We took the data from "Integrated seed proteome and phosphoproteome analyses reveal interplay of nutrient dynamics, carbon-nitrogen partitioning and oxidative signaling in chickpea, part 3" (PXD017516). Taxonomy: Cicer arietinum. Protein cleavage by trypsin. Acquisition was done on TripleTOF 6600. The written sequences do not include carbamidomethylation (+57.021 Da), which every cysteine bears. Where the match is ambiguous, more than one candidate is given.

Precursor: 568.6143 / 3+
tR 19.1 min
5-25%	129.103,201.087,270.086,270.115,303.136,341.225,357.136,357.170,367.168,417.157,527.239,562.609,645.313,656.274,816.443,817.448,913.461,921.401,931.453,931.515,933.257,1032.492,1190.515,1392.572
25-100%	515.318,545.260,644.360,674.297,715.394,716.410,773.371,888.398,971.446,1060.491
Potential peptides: {"KAEDTEVDTAEPSAIK": "very likely"}
Modifications: none
Precursor mass error: -3.0 ppm
Stretches of unproven order: K1-T5, P12-K16
Fragment ions: y5 515.318, y6 644.360, y7 715.394, y8 816.443, b5 545.260, b6 674.297, b7 773.371, b8 888.398, b10 1060.491, y1-H2O 129.103, y9-H2O 913.461, b5-H2O 527.239, b9-H2O 971.446, precursor-H2O^3+ 562.609, int AE 201.087